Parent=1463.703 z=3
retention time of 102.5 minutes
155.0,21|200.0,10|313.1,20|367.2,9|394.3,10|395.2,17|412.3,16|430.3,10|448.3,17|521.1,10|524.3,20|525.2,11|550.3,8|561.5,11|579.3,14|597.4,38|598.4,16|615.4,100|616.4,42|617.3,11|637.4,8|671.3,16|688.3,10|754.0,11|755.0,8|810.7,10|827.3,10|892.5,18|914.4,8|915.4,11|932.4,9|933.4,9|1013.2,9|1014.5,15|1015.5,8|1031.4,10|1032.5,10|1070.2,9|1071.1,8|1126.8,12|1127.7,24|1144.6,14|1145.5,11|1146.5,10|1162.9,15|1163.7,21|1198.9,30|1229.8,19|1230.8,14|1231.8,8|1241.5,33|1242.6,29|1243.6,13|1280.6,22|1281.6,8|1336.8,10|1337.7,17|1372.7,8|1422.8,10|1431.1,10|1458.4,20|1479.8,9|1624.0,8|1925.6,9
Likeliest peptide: QALVEFEDVLGAC[Carbamidomethyl]NAVNYAADNQIYIAGHPAFVN[Deamidated]YSTSQK
ID confidence: very low, 25%
Next best: QALVEFEDVLGAC[Carbamidomethyl]NAVNYAADNQIYIAGHPAFVNYSTSQK selected as M+1 (very low, 20%); QALVEFEDVLGAC[Carbamidomethyl]NAVNYAADN[Deamidated]QIYIAGHPAFVNYSTSQK (very low, 20%)
Peak identities for the leading candidate:
ion	m/z
b(2)	200.0
b(3)	313.1
b(4)-H2O	394.3
b(4)-NH3	395.2
b(4)	412.3
b(5)-NH3	524.3
y(5)	550.3
b(6)-NH3	671.3
b(6)	688.3
y(16)²⁺	892.5
b(8)-H2O	914.4
b(8)-NH3	915.4
b(8)	932.4
y(18)²⁺	1013.2
b(9)-NH3	1014.5
b(9)-NH3 13C	1015.5
b(9)	1031.4
y(19)²⁺	1070.2
y(20)²⁺ or b(10)-NH3	1127.7
b(10)	1144.6
y(21)²⁺	1162.9
y(22)²⁺	1198.9
y(23)²⁺	1280.6

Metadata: Species: Homo sapiens. Proteolytic enzyme: trypsin. How were the spectra acquired? On Orbitrap Fusion Lumos, using HCD. Fragments were measured at unit resolution, so match them within 0.5 m/z.